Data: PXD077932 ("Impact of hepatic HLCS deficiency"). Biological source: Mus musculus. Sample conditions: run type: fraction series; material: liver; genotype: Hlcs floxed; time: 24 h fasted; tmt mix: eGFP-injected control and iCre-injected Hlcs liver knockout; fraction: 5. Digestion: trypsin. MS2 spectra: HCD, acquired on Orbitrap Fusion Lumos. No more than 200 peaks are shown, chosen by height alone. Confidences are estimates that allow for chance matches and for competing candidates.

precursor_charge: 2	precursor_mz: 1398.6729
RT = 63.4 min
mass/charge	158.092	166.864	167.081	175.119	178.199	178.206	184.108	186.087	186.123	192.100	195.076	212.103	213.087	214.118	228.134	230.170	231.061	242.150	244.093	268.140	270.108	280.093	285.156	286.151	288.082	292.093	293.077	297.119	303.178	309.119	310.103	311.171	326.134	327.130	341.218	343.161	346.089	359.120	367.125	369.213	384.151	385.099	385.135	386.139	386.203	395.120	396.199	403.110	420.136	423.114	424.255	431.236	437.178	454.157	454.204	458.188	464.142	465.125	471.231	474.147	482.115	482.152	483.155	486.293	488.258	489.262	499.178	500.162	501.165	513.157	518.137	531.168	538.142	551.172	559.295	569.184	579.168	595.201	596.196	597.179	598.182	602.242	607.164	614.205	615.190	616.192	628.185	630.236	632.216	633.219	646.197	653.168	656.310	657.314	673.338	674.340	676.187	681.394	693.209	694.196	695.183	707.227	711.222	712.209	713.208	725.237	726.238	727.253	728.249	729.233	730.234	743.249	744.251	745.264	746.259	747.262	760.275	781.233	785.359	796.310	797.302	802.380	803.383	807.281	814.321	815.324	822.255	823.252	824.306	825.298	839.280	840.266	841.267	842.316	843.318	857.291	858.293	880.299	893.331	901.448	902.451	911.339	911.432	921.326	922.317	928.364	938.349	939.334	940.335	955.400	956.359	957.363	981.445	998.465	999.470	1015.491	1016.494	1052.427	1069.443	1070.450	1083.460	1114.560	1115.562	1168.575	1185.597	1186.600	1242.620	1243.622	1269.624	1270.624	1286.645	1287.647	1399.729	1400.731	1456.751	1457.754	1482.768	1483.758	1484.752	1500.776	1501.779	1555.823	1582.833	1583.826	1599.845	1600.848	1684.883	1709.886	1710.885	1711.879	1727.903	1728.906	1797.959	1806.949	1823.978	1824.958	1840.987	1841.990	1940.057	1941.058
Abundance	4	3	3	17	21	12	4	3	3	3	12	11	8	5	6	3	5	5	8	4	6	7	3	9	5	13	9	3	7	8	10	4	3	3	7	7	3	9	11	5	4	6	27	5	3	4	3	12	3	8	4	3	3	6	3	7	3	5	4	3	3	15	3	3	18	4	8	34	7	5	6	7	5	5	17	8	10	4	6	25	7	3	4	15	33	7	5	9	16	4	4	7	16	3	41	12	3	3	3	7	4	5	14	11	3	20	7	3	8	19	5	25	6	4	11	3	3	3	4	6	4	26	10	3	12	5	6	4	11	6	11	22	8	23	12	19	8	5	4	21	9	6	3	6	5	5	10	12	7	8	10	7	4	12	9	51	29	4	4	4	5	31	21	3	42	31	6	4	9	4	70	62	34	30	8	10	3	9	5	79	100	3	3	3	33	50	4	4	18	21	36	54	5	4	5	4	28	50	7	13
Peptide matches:
1) NPDGDDDQVIQVTITAVNVENAGQQR (confident)
Error: -0.3 ppm; Matched intensity: 72%; Bond coverage: 23 of 25; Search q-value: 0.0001; Protein match: Microsomal triglyceride transfer protein large subunit (Mttp, O08601); Location: 71-96; Organism: Mus musculus; Observed mass: 2795.331 Da
Fragment ions: 175.119 y1 | 303.178 y2 | 431.236 y3 | 488.258 y4 | 559.295 y5 | 673.338 y6 | 802.380 y7 | 901.448 y8 | 1015.491 y9 | 1114.560 y10 | 1185.597 y11 | 1286.645 y12 | 1500.776 y14 | 1599.845 y15 | 1727.903 y16 | 1840.987 y17 | 1940.057 y18 | 212.103 b2 | 327.130 b3 | 384.151 b4 | 499.178 b5 | 614.205 b6 | 729.233 b7 | 857.291 b8 | 956.359 b9 | 1069.443 b10 | 158.092 y1-17 | 286.151 y2-17 | 471.231 y4-17 | 656.310 y6-17 | 785.359 y7-17 | 998.465 y9-17 | 1168.575 y11-17 | 1269.624 y12-17 | 1482.768 y14-18 | 1483.758 y14-17 | 1709.886 y16-18 | 1710.885 y16-17 | 195.076 b2-17 | 309.119 b3-18 | 310.103 b3-17 | 367.125 b4-17 | 482.152 b5-17 | 596.196 b6-18 | 597.179 b6-17 | 711.222 b7-18 | 712.209 b7-17 | 839.280 b8-18 | 840.266 b8-17 | 938.349 b9-18 | 939.334 b9-17 | 184.108 a2 | 928.364 a9 | 186.087 int. NA | 186.123 int. VN-28 | 213.087 int. PD | 214.118 int. VN | 228.134 int. QV | 231.061 int. DD | 242.150 int. IQ | 244.093 int. DQ | 270.108 int. PDG | 285.156 int. AVN | 288.082 int. DGD | 341.218 int. QVI | 343.161 int. DQV | 346.089 int. DDD | 359.120 int. DDQ | 385.135 int. PDGD | 386.203 int. TAVN | 403.110 int. DGDD | 458.188 int. DDQV | 474.147 int. DDDQ | 500.162 int. PDGDD | 615.190 int. PDGDDD | 386.139 int. PDGD M+1 | 483.155 b5-17 M+1 | 489.262 y4 M+1 | 501.165 int. PDGDD M+1 | 598.182 b6-17 M+1 | 616.192 int. PDGDDD M+1 | 657.314 y6-17 M+1 | 674.340 y6 M+1 | 713.208 b7-17 M+1 | 730.234 b7 M+1 | 803.383 y7 M+1 | 841.267 b8-17 M+1 | 858.293 b8 M+1 | 902.451 y8 M+1 | 940.335 b9-17 M+1 | 957.363 b9 M+1 | 999.470 y9-17 M+1 | 1016.494 y9 M+1 | 1070.450 b10 M+1 | 1115.562 y10 M+1 | 1186.600 y11 M+1 | 1270.624 y12-17 M+1 | 1287.647 y12 M+1 | 1484.752 y14-17 M+1 | 1501.779 y14 M+1 | 1600.848 y15 M+1 | 1711.879 y16-17 M+1 | 1728.906 y16 M+1 | 1841.990 y17 M+1 | 1941.058 y18 M+1